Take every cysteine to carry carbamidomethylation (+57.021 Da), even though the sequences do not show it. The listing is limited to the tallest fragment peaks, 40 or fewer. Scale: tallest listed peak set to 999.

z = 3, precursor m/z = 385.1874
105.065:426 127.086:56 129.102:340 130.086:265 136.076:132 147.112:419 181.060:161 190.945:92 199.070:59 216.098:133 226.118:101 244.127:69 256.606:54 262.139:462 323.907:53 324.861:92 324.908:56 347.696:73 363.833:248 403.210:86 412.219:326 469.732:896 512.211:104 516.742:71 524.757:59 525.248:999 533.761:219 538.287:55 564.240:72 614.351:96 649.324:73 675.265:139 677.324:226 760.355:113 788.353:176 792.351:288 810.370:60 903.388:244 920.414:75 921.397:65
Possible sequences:
#1 SQDERYIDK (99%)
Modified residues: none
Formula: C48H76N14O19
Theoretical neutral mass: 1152.5411 Da
Intensity explained: 60%
Source protein: Voltage-dependent calcium channel subunit alpha-2/delta-1 (CACNA2D1, P54289)
Taxon: Homo sapiens
Observed mass: 1152.540 Da
Residues the ladder does not order: Y6-I7
Labelled peaks: y1 147.112 | y2 262.139 | y4 538.287 | y5 2+ 347.696 | y6 2+ 412.219 | y7 2+ 469.732 | y8 2+ 533.761 | b2 216.098 | y1-H2O 129.102 | y1-NH3 130.086 | y2-H2O 244.127 | y6-H2O 2+ 403.210 | y8-H2O 2+ 524.757 | y8-NH3 2+ 525.248 | b2-NH3 199.070 | internal DERY 564.240 | immonium Y 136.076

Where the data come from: The sample analysed here came from Homo sapiens. The sample was digested using trypsin. Fragmentation mode: HCD.